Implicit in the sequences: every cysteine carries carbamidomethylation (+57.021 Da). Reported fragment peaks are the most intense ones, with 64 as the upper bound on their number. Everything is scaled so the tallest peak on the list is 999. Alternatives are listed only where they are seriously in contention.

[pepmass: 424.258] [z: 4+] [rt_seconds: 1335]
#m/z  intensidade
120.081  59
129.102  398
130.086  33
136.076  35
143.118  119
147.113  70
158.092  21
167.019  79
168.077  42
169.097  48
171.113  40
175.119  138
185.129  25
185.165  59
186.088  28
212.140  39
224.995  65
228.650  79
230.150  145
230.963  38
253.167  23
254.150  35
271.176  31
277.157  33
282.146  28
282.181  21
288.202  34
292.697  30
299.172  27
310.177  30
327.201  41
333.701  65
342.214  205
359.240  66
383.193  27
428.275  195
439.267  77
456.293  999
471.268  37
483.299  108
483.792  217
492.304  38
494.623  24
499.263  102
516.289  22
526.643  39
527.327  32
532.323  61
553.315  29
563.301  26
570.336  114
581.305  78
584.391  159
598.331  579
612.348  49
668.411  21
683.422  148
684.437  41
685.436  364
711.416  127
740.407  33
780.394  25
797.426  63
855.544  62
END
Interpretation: VLRDNIQGITKPAIR
Conf.: 99%
Modifications: none; Calculated monoisotopic mass: 1692.9999 Da; Cleavages seen: 11 of 14; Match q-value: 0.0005; From protein: Histone H4 (H4c1, P62806); Protein's organism: Mus musculus
Ions assigned: 143.118 -> internal GI-CO; 158.092 -> y1-NH3; 169.097 -> internal PA; 171.113 -> internal GI; 175.119 -> y1; 185.129 -> internal AI; 185.165 -> a2; 186.088 -> internal QG; 212.140 -> internal TK-H2O; 228.650 -> y4++; 230.150 -> internal TK; 271.176 -> y2-NH3; 282.181 -> internal PAI; 288.202 -> y2; 292.697 -> y5++; 299.172 -> internal IQG; 327.201 -> internal TKP; 342.214 -> y3-NH3; 359.240 -> y3; 428.275 -> y8++; 439.267 -> y4-NH3; 456.293 -> y4; 483.299 -> y9-H2O++; 483.792 -> y9-NH3++; 492.304 -> y9++; 494.623 -> y13+++; 499.263 -> internal LRDN; 532.323 -> y14+++; 570.336 -> a5; 581.305 -> b5-NH3; 584.391 -> y5; 598.331 -> b5; 668.411 -> y6-NH3; 683.422 -> a6; 685.436 -> y6; 711.416 -> b6; 855.544 -> y8

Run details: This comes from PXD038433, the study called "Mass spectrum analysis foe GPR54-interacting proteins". Sampled organism(s): Mus musculus. Conditions of this sample: strain: RAW264.7; material: macrophage cell line whole-cell lysate; time: 20 minutes; extract: anti-Gpr54 immunoprecipitation, on-bead tryptic digest. Proteolytic enzyme: trypsin. The instrument in this experiment was Q Exactive; ions were fragmented by HCD.